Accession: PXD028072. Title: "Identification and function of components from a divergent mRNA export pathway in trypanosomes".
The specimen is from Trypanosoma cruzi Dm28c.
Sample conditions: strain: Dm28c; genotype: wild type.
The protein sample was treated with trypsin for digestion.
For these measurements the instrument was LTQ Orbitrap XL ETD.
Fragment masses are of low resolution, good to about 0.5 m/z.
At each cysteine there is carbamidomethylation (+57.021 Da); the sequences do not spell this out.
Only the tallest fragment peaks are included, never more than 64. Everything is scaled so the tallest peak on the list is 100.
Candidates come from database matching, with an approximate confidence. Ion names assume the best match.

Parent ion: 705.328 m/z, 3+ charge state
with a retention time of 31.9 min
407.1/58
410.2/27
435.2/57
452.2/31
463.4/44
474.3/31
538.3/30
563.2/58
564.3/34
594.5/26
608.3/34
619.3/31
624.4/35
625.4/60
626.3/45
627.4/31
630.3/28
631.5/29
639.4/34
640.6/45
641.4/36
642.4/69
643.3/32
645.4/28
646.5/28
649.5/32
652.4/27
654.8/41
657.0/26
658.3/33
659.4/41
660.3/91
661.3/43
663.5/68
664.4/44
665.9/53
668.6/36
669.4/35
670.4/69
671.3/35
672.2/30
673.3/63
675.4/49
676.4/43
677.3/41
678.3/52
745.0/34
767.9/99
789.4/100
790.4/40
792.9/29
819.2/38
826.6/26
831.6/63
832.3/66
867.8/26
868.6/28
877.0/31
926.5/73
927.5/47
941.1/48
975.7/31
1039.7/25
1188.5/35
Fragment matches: 463.4 [y4], 626.3 [y5], 789.4 [y6], 926.5 [y7], 1039.7 [y8], 435.2 [b4], 563.2 [b5], 410.2 [b7^2], 474.3 [b8^2], 538.3 [b9^2], 1188.5 [b10], 663.5 [b11^2], 745.0 [b12^2], 826.6 [b13^2], 877.0 [b14^2], 941.1 [b15^2], 657.0 [b16^3], 790.4 [y6+i], 927.5 [y7+i]
Peptide call: [Gln->pyro-Glu]-QEGHQQQQQLHYYTQSK
Assignment confidence: 0.99
Other contenders: none close
PTMs: cyclisation to pyroglutamate on the N-terminus
Molecular formula: C91H132N28O31
Theoretical neutral mass: 2112.9613 Da
Intensity explained: 31%
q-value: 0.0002
From protein: Uncharacterized protein (TCDM_00928, V5BVD3)
Species: Trypanosoma cruzi
Neutral mass: 2112.962 Da
Residues the ladder does not order: Q1-H4